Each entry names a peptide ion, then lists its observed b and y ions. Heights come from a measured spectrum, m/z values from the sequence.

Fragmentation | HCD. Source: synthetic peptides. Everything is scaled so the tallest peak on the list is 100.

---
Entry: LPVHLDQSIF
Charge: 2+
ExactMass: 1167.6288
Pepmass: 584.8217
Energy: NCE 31
ions:
  166.0863: 79  # y1
  211.1441: 4  # b2
  279.1703: 12  # y2
  338.1949: 2  # b6^2+
  402.2242: 12  # b7^2+
  445.7402: 11  # b8^2+
  447.2714: 18  # b4
  560.3555: 13  # b5
  675.3824: 16  # b6
  803.4410: 24  # b7
  890.4730: 100  # b8
  1003.5571: 15  # b9
  1055.5520: 3  # y9

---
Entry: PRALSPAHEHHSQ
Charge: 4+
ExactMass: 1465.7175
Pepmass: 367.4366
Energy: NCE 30
ions:
  127.5842: 10  # b2^2+
  147.0764: 42  # y1
  163.1028: 11  # b3^2+
  219.6448: 19  # b4^2+
  234.1084: 43  # y2
  254.1611: 100  # b2
  263.1608: 23  # b5^2+
  311.6872: 14  # b6^2+
  325.1983: 82  # b3
  366.1931: 14  # b10^3+
  371.1674: 21  # y3
  387.6675: 30  # y6^2+
  415.7352: 17  # b8^2+
  423.1861: 18  # y7^2+
  438.2823: 91  # b4
  440.8900: 16  # b12^3+
  471.7125: 48  # y8^2+
  480.2565: 18  # b9^2+
  508.2263: 24  # y4
  515.2285: 22  # y9^2+
  525.3143: 37  # b5
  548.7859: 15  # b10^2+
  637.2689: 26  # y5
  693.4042: 27  # b7
  774.3278: 22  # y6
  845.3649: 15  # y7
  959.5057: 20  # b9

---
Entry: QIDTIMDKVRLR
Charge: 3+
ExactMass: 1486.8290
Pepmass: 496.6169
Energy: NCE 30
ions:
  175.1190: 7  # y1
  242.1499: 4  # b2
  288.2030: 2  # y2
  336.2374: 30  # y5^2+
  393.7509: 8  # y6^2+
  459.2711: 49  # y7^2+
  515.8131: 37  # y8^2+
  566.3370: 36  # y9^2+
  623.8505: 100  # y10^2+
  680.3925: 10  # y11^2+

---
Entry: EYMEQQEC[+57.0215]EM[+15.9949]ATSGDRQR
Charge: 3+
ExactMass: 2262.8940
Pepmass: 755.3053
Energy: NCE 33
ions:
  175.1190: 13  # y1
  230.1430: 10  # y3^2+
  293.1132: 73  # b2
  303.1775: 9  # y2
  316.1672: 3  # y5^2+
  359.6832: 9  # y6^2+
  410.2070: 5  # y7^2+
  424.1537: 12  # b3
  445.7256: 18  # y8^2+
  459.2786: 40  # y3
  519.2433: 23  # y9^2+
  553.1963: 3  # b4
  583.7646: 15  # y10^2+
  663.7799: 47  # y11^2+
  728.3012: 81  # y12^2+
  792.3305: 86  # y13^2+
  856.3597: 91  # y14^2+
  920.8810: 100  # y15^2+
  986.4013: 72  # y16^2+
  1067.9330: 4  # y17^2+

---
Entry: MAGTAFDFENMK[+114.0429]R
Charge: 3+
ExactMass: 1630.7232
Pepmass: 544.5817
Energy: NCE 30
ions:
  175.1190: 46  # y1
  203.0849: 44  # b2
  260.1064: 9  # b3
  361.1540: 7  # b4
  417.2568: 28  # y2
  432.1911: 8  # b5
  469.7293: 17  # y6^2+
  527.2427: 9  # y7^2+
  548.2973: 34  # y3
  579.2595: 5  # b6
  600.7770: 27  # y8^2+
  636.2955: 14  # y9^2+
  662.3403: 100  # y4
  686.8193: 5  # y10^2+
  694.2865: 22  # b7
  715.3301: 16  # y11^2+
  750.8486: 20  # y12^2+
  791.3829: 70  # y5
  938.4512: 49  # y6
  1053.4781: 63  # y7
  1200.5466: 29  # y8
  1271.5837: 6  # y9